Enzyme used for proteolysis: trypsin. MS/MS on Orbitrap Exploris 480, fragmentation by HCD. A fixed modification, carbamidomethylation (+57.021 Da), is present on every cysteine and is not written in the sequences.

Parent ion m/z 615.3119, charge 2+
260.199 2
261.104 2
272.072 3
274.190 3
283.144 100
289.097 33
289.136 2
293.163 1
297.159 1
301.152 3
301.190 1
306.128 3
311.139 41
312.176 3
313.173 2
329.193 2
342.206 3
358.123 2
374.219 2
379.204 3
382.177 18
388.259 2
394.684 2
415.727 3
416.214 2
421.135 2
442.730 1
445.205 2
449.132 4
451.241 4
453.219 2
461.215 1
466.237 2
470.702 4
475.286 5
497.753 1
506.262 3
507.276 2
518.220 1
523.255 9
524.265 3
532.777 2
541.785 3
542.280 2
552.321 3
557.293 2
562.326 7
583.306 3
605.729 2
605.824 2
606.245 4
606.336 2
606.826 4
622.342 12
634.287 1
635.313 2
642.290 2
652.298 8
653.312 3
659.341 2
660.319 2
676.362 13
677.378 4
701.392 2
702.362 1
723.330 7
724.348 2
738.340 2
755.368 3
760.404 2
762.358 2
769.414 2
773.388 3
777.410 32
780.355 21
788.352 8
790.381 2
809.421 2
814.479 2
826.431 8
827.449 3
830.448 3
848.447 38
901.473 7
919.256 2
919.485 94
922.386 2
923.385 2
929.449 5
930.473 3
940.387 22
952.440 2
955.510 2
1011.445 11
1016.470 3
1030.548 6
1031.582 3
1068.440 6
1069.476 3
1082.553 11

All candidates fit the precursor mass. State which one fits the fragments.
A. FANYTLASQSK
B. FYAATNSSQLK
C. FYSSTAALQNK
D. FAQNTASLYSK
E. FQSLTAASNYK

It's B: FYAATNSSQLK.

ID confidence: 99%
Labelled peaks: 260.20: y(2) | 283.14: a(2) | 311.14: b(2) | 382.18: b(3) | 388.26: y(3) | 415.73: y(8)-H2O 2+ | 416.21: y(8)-NH3 2+ | 451.24: y(9)-H2O 2+ | 453.22: b(4) | 475.29: y(4) | 532.78: y(10)-H2O 2+ | 541.79: y(10) 2+ | 562.33: y(5) | 659.34: y(6)-NH3 | 676.36: y(6) | 777.41: y(7) | 830.45: y(8)-H2O | 848.45: y(8) | 901.47: y(9)-H2O | 919.49: y(9) | 1082.55: y(10)